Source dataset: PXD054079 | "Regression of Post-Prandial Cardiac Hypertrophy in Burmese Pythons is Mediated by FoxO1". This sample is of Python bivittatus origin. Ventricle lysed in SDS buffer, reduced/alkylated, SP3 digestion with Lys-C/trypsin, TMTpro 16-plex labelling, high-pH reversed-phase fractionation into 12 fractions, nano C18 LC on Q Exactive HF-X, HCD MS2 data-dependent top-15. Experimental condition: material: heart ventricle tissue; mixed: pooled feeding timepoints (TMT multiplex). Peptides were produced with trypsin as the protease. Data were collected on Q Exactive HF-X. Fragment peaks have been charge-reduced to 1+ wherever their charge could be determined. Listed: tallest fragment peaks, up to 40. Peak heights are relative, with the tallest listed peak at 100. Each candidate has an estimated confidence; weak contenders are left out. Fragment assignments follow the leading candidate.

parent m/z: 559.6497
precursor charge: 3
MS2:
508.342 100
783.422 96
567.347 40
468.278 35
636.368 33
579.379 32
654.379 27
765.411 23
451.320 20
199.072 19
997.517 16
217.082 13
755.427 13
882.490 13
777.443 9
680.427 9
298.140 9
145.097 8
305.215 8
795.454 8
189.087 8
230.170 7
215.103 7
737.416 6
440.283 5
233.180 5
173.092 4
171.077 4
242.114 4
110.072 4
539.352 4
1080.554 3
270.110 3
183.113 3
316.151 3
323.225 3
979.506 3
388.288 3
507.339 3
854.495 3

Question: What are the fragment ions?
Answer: [(451.320, "y1 +K[TMTpro]"), (508.342, "y2 +G"), (579.379, "y3 +A"), (680.427, "y4 +T"), (795.454, "y5 +D"), (468.278, "b1 +[TMTpro]-Y"), (567.347, "b2 +V"), (654.379, "b3 +S"), (783.422, "b4 +E"), (882.490, "b5 +V"), (997.517, "b6 +D"), (777.443, "y5-18"), (636.368, "b3-18"), (765.411, "b4-18"), (979.506, "b6-18"), (1080.554, "b7-18"), (440.283, "a1"), (539.352, "a2"), (755.427, "a4"), (854.495, "a5"), (145.097, "int TA-28"), (173.092, "int TA"), (189.087, "int SE-28"), (199.072, "int SE-18"), (215.103, "int VD"), (217.082, "int SE"), (298.140, "int VSE-18"), (316.151, "int VSE"), (305.215, "cleaved tag")]

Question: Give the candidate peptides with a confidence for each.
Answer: [TMTpro]-YVSEVDTAGK[TMTpro], secure, 99%

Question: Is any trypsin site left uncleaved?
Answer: The peptide contains none.